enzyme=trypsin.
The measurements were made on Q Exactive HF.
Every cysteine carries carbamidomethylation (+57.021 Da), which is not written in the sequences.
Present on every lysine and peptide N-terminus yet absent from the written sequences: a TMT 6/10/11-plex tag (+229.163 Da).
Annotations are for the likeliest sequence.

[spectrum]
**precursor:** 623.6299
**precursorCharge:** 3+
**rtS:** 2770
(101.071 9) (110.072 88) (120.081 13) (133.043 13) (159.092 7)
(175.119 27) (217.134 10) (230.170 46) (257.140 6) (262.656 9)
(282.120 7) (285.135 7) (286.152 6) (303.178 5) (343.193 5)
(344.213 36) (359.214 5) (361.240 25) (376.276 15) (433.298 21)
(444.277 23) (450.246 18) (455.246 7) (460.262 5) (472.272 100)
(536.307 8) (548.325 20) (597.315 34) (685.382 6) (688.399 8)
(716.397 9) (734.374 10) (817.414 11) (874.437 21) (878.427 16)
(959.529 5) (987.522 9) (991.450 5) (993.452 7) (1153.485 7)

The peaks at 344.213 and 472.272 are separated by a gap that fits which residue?
Peak-to-peak difference 128.059; matches glutamine (Q), residue mass 128.059.

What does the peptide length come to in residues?
13 residues in total.

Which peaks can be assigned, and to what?
m/z 175.119: y1
m/z 303.178: y2
m/z 450.246: y3
m/z 597.315: y4
m/z 734.374: y5
m/z 878.427: y7
m/z 993.452: y8
m/z 1153.485: y9
m/z 344.213: b1
m/z 472.272: b2
m/z 716.397: b4
m/z 991.450: b6
m/z 286.152: y2-NH3
m/z 455.246: b2-NH3
m/z 444.277: a2
m/z 688.399: a4
m/z 257.140: int. HF-CO
m/z 282.120: int. GSH
m/z 285.135: int. HF
m/z 101.071: immonium Q
m/z 110.072: immonium H
m/z 120.081: immonium F
m/z 133.043: immonium C(cam)
m/z 230.170: tag ion

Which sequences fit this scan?
  NQPFCDGSHFFQR | very strong
Probably mixed in: ETLEDGLPVHDGK [z=3] - y1 376.276, y2 433.298, b2 460.262, y3 548.325, y4 685.382, b5 817.414, b6 874.437, b7 987.522